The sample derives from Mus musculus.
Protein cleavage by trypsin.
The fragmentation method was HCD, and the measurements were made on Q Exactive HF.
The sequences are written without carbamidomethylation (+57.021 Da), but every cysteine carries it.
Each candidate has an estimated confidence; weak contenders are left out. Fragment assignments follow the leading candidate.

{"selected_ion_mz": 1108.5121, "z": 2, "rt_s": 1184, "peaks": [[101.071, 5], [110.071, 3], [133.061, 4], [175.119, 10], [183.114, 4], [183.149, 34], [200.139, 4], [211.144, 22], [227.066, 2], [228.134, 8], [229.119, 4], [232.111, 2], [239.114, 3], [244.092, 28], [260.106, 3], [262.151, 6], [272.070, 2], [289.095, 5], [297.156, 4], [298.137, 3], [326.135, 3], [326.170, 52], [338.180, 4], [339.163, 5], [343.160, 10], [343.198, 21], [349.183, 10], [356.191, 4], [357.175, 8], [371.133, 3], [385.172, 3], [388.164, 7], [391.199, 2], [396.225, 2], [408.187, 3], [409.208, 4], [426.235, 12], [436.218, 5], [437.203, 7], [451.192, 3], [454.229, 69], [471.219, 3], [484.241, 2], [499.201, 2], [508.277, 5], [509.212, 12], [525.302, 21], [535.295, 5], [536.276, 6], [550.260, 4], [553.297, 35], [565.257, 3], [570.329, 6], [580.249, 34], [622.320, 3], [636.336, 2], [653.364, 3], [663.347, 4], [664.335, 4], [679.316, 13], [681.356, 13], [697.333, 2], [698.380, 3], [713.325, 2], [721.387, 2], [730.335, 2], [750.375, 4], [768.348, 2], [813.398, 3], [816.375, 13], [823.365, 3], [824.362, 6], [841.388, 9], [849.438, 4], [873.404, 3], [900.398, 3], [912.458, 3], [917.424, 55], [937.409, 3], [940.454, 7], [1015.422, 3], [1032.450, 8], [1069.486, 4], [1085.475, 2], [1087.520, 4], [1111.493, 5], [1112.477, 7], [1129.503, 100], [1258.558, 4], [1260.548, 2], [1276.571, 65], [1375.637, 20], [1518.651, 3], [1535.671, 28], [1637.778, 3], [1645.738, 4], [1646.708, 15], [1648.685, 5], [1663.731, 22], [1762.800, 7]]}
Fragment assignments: y1 +R (175.119) | y2 +S (262.151) | y3 +S (349.183) | y4 +C (509.212) | y5 +A (580.249) | y6 +V (679.316) | y7 +H (816.375) | y8 +T (917.424) | y9 +D (1032.450) | y10 +P (1129.503) | y10++ (565.257) | y11 +F (1276.571) | y12 +V (1375.637) | y13 +C (1535.671) | y14 +Q (1663.731) | y15 +V (1762.800) | b2 +PL (211.144) | b3 +D (326.170) | b4 +Q (454.229) | b5 +V (553.297) | b6 +Q (681.356) | b7 +C (841.388) | b8 +V (940.454) | b9 +F (1087.520) | y8-NH3 (900.398) | y9-NH3 (1015.422) | y10-H2O (1111.493) | y10-NH3 (1112.477) | y11-H2O (1258.558) | y13-NH3 (1518.651) | y14-NH3 (1646.708) | b4-H2O (436.218) | b4-NH3 (437.203) | b5-NH3 (536.276) | b6-H2O (663.347) | b6-NH3 (664.335) | b7-NH3 (824.362) | a2 (183.149) | a4 (426.235) | a5 (525.302) | a6 (653.364) | a8 (912.458) | internal QV-CO (200.139) | internal QV (228.134) | internal LD (229.119) | internal CV-CO (232.111) | internal TH (239.114) | internal DQ (244.092) | internal CV (260.106) | internal QC (289.095) | internal THV (338.180) | internal DQV (343.160) | internal QVQ (356.191) | internal LDQ (357.175) | internal VQC (388.164) | internal PDTH (451.192) | internal DQVQ (471.219) | internal PDTHV (550.260) | imm. Q (101.071) | imm. H (110.071)
Top candidate: PLDQVQCVFPDTHVACSSR
Probability: 0.99
PTMs: only the fixed ones; Molecular formula: C93H146N28O31S2; Calculated mass: 2215.0150 Da; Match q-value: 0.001; Precursor neutral mass: 2215.010 Da